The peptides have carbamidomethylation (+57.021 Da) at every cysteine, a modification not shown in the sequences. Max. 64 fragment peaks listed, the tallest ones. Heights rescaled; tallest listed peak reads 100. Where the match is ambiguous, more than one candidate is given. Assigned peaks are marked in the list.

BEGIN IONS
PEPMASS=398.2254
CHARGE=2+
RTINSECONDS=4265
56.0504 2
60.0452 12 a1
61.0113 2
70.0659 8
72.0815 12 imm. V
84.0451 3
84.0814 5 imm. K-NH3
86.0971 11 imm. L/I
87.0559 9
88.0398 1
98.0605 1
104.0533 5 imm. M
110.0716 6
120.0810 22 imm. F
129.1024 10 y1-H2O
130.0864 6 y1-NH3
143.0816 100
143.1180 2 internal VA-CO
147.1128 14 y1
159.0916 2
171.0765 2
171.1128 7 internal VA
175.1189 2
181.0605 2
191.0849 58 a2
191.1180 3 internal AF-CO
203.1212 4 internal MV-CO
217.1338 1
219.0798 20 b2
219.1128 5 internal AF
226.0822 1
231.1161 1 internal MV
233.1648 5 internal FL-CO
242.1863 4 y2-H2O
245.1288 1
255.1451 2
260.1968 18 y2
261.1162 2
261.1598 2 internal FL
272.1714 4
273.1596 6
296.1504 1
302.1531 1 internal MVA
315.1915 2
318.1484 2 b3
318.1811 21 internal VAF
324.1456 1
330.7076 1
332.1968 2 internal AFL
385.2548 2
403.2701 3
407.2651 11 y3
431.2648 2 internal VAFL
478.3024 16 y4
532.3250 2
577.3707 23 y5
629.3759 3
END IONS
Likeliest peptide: SMVAFLK
Assignment confidence: high
PTMs: none
Formula: C37H62N8O9S
Theoretical neutral mass: 794.4360 Da
Bond coverage: 5 of 6
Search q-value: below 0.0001
From protein: Protein disulfide-isomerase A5 (pdia5, A0A8C4E1I1)
Location: 139-145
Protein's organism: Dicentrarchus labrax
Order not shown by the fragments: S1-M2

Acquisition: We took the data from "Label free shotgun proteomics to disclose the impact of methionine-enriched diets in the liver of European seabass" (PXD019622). The sample derives from Dicentrarchus labrax. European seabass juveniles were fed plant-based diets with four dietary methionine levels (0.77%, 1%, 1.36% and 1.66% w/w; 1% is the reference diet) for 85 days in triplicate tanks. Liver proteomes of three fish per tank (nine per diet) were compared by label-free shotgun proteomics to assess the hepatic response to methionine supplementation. Digestion protease: trypsin. The experiment used Q Exactive as its mass spectrometer.